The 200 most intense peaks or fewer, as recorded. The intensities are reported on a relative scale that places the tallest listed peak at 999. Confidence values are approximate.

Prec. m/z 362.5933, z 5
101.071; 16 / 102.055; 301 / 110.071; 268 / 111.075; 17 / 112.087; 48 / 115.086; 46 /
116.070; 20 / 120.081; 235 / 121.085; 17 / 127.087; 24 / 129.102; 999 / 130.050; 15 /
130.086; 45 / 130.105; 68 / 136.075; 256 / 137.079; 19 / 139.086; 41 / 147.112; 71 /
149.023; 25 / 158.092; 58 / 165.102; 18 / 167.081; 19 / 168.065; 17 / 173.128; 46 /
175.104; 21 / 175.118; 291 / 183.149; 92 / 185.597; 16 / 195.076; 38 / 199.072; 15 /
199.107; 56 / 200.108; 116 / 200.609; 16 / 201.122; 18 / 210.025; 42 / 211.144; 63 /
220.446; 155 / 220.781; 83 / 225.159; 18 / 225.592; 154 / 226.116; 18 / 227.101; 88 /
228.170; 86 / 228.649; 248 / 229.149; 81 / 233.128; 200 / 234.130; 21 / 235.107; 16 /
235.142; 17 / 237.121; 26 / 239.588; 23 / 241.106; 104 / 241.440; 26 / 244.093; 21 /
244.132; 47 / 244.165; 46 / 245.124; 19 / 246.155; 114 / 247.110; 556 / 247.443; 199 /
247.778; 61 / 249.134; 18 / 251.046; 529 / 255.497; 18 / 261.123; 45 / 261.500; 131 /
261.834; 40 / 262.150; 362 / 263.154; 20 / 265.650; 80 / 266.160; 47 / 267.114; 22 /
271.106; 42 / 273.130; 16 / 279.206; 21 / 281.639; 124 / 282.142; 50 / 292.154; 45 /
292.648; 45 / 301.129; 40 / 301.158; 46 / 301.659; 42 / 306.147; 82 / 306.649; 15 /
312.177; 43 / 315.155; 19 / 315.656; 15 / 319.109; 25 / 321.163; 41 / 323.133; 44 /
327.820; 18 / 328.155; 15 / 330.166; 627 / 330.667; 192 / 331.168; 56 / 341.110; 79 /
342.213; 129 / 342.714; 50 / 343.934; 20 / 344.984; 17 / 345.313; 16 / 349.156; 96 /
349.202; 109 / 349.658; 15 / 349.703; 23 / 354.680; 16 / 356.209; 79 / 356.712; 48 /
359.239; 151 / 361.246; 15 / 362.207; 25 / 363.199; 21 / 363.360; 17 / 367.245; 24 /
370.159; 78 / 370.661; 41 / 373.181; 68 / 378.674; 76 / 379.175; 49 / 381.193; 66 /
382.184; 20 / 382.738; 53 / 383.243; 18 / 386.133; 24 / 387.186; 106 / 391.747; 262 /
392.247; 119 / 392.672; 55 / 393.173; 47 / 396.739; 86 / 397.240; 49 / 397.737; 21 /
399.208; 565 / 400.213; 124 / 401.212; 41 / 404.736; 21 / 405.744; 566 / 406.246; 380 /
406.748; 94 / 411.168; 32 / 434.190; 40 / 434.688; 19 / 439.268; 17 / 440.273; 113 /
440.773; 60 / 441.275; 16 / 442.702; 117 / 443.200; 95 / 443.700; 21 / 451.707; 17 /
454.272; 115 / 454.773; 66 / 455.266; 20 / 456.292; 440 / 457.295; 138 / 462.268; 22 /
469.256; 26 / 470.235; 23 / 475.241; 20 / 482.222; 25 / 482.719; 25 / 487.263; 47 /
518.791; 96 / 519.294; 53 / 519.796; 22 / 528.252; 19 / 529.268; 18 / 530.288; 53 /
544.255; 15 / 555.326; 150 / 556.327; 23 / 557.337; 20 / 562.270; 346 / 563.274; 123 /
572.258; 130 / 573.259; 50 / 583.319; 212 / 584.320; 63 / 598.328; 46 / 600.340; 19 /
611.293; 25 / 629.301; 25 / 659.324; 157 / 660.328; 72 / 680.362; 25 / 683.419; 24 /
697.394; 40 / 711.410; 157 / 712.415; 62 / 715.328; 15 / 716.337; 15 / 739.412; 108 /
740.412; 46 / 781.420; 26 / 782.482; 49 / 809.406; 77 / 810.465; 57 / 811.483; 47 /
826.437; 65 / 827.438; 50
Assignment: VKTDRPLPENPYHSR (near certain, 99%)
PTMs: none; Elemental formula: C79H125N25O24; Theoretical neutral mass: 1807.9329 Da; Precursor mass error: -1.6 ppm; Matched intensity: 46%; Cleavages seen: 11 of 14; Order taken from the database: V1-K2, T3-R5
Peak labels:
* 175.118 = y1
* 262.150 = y2
* 399.208 = y3
* 200.108 = y3^2+
* 562.270 = y4
* 281.639 = y4^2+
* 659.324 = y5
* 330.166 = y5^2+
* 220.446 = y5^3+
* 387.186 = y6^2+
* 451.707 = y7^2+
* 228.170 = b2
* 600.340 = b5
* 697.394 = b6
* 349.202 = b6^2+
* 405.744 = b7^2+
* 454.272 = b8^2+
* 518.791 = b9^2+
* 158.092 = y1-17
* 245.124 = y2-17
* 382.184 = y3-17
* 544.255 = y4-18
* 321.163 = y5-18^2+
* 378.674 = y6-17^2+
* 442.702 = y7-18^2+
* 211.144 = b2-17
* 583.319 = b5-17
* 396.739 = b7-18^2+
* 809.406 = b14-17^2+
* 199.107 = internal PE-28
* 227.101 = internal PE
* 233.128 = internal PY-28
* 244.093 = internal EN
* 261.123 = internal PY
* 301.129 = internal YH
* 367.245 = internal RPL
* 373.181 = internal TDR
* 470.235 = internal TDRP
* 102.055 = immonium E
* 110.071 = immonium H
* 112.087 = immonium R-17
* 136.075 = immonium Y
* 111.075 = immonium H isotope
* 137.079 = immonium Y isotope
* 200.609 = y3^2+ isotope
* 220.781 = y5^3+ isotope
* 234.130 = internal PY-28 isotope
* 263.154 = y2 isotope
* 282.142 = y4^2+ isotope
* 330.667 = y5^2+ isotope
* 331.168 = y5^2+ 2nd isotope
* 349.703 = b6^2+ isotope
* 379.175 = y6-17^2+ isotope
* 397.240 = b7-18^2+ isotope
* 400.213 = y3 isotope
* 401.212 = y3 2nd isotope
* 406.246 = b7^2+ isotope
* 406.748 = b7^2+ 2nd isotope
* 443.200 = y7-18^2+ isotope
* 443.700 = y7-18^2+ 2nd isotope
* 454.773 = b8^2+ isotope
* 519.294 = b9^2+ isotope
* 519.796 = b9^2+ 2nd isotope
* 563.274 = y4 isotope
* 584.320 = b5-17 isotope
* 660.328 = y5 isotope

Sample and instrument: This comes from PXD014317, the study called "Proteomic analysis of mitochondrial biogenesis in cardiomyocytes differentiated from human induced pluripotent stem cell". Species in the dataset: Homo sapiens and Mus musculus. The sample: material: heart; time: adult (90 days); extract: mitochondria-enriched protein extract. The digestion used trypsin. Instrument of acquisition: Q Exactive.